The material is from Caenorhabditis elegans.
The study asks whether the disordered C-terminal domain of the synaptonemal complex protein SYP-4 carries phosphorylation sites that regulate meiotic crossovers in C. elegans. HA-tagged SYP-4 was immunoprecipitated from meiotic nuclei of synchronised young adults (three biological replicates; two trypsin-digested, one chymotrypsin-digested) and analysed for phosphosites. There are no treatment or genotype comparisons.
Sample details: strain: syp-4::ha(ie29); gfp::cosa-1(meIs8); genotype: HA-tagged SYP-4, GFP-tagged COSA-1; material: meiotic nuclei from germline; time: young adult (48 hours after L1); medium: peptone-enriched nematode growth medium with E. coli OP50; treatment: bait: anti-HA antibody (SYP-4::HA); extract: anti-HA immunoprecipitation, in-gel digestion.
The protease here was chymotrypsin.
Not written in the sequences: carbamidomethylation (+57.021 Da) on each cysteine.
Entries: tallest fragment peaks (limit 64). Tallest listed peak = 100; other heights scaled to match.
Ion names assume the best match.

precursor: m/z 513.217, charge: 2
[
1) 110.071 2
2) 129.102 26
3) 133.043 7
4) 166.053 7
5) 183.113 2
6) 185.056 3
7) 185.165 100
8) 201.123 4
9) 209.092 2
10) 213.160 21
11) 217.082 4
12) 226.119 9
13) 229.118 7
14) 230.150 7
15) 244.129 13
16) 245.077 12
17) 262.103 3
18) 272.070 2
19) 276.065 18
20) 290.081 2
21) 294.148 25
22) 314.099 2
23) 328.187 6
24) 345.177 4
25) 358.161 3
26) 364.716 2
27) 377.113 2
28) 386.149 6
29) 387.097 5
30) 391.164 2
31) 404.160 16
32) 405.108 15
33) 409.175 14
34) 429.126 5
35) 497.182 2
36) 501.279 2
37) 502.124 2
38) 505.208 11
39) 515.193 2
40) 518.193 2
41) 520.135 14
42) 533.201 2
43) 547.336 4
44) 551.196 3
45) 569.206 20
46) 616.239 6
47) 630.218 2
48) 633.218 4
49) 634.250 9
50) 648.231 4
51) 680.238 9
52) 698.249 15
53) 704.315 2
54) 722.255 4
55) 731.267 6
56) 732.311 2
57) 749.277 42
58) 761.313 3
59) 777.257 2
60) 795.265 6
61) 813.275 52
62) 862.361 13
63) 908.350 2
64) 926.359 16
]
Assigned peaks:
166.05  y1 +M(+15.99)
294.15  y2 +K
409.18  y3 +D
569.21  y4 +C
698.25  y5 +E
813.28  y6 +D
926.36  y7 +L
213.16  b2 +VL
328.19  b3 +D
230.15  y2-CH4SO
345.18  y3-CH4SO
391.16  y3-H2O
505.21  y4-CH4SO
551.20  y4-H2O
634.25  y5-CH4SO
680.24  y5-H2O
749.28  y6-CH4SO
795.27  y6-H2O
862.36  y7-CH4SO
908.35  y7-H2O
185.17  a2
201.12  internal LD-CO
217.08  internal DE-CO
229.12  internal LD
244.13  internal DK
245.08  internal DE
272.07  internal EC-H2O
276.07  internal CD
290.08  internal EC
358.16  internal LDE
387.10  internal DEC-H2O
404.16  internal CDK
405.11  internal DEC
518.19  internal LDEC
520.14  internal DECD
533.20  internal ECDK
133.04  immonium C(cam)
Best hit: VLDECDKM(+15.99) (0.99)
Calculated monoisotopic mass: 1024.4205 Da | Share of listed intensity explained: 82% | Cleavages seen: 7 of 7 | From protein: Spliceosome RNA helicase DDX39B homolog (hel-1, Q18212) | Taxon: Caenorhabditis elegans | Residues whose order the peaks leave open: none